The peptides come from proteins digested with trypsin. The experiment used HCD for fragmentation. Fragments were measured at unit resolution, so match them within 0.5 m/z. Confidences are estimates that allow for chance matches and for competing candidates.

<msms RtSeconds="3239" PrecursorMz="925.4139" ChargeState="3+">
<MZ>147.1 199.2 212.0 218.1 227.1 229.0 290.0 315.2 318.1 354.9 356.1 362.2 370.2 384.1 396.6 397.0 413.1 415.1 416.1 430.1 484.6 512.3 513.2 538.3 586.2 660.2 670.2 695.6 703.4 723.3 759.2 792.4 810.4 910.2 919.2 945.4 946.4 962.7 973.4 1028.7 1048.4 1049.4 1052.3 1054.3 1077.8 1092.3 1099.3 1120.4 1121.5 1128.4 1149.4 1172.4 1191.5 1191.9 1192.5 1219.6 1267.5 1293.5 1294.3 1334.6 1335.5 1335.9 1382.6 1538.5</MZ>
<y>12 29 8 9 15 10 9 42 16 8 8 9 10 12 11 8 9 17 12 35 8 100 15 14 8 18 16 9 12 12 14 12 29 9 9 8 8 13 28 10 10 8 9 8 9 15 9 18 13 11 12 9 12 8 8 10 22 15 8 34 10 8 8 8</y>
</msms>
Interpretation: [+57.0215]-GRVPAGQSYFVDFGSTEC[+57.0215]SC[+57.0215]PPGGGK 0.65
Precursor neutral mass: 2773.220 Da
Labelled peaks: 147.1 [y1]; 318.1 [y4]; 362.2 [b7^2]; 370.2 [b3]; 415.1 [y5]; 512.3 [y6]; 513.2 [y6 isotope]; 538.3 [b5]; 723.3 [b7]; 759.2 [y8]; 792.4 [b8-18]; 810.4 [b8]; 919.2 [y9]; 945.4 [a9]; 973.4 [b9]; 1048.4 [y10]; 1049.4 [y10 isotope]; 1052.3 [b19^2]; 1120.4 [b10]; 1121.5 [b10 isotope]; 1149.4 [y11]; 1219.6 [b11]; 1293.5 [y13]; 1294.3 [y13 isotope]; 1334.6 [b12]; 1335.5 [b12 isotope]